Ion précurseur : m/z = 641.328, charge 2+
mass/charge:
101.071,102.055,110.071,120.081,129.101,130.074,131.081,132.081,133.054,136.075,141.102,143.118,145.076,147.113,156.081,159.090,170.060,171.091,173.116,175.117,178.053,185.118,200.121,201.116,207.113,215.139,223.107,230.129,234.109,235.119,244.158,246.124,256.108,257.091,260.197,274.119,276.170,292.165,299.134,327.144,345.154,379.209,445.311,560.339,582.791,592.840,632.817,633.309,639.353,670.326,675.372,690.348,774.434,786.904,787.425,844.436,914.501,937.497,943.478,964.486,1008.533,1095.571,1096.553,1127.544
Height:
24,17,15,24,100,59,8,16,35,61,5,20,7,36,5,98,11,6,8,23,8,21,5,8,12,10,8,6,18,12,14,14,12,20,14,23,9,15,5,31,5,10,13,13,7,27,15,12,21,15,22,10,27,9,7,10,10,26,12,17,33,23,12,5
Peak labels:
y1 +K 147.11
y2 +I 260.20
y4 +GK 445.31
y5 +D 560.34
y6 +D 675.37
y7 +V 774.43
y8 +Y 937.50
y9 +A 1008.53
y10 +S 1095.57
b2 +WS 274.12
b3 +A 345.15
y1-H2O 129.10
y7-NH3²⁺ 379.21
b2-H2O 256.11
b3-H2O 327.14
a2 246.12
p-NH3²⁺ 632.82
Y immonium 136.08
W immonium 159.09
Proposed sequence: WSAYVDDGKIK
Confidence in the match: very high
Other candidates: n/a
Chemical formula: C59H88N14O18; Intensity explained: 48%; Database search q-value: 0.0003; Stretches of unproven order: G8-K9

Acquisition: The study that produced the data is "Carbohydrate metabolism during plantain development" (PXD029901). Sample species: Musa AAB Group. The sample was digested using trypsin. MS/MS acquired on Q Exactive.